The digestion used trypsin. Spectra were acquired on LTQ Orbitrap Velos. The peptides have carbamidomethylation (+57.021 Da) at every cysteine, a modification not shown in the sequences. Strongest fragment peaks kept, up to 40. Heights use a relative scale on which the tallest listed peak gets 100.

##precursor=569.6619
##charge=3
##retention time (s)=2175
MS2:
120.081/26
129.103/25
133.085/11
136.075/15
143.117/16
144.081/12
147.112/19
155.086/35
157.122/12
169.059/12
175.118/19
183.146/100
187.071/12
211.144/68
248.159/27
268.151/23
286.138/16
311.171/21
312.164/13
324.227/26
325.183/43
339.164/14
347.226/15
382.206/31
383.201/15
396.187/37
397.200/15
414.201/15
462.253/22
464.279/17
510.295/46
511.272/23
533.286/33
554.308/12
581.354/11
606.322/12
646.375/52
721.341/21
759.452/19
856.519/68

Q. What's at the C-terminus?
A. Lysine [K].

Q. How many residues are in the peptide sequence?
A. The peptide has 17 residues.

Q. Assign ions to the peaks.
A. 147.11 = y1; 248.16 = y2; 347.23 = y3; 462.25 = y4; 533.29 = y5; 646.38 = y6; 759.45 = y7; 856.52 = y8; 187.07 = b2; 414.20 = b5; 129.10 = y1-H2O; 169.06 = b2-H2O; 339.16 = b4-H2O; 396.19 = b5-H2O; 606.32 = b7-H2O; 721.34 = b8-NH3; 286.14 = internal ADV; 324.23 = internal IPL; 325.18 = internal PLN; 382.21 = internal GPLN

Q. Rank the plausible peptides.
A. {"EGGLGPLNIPLLADVTK": "high, 99%"}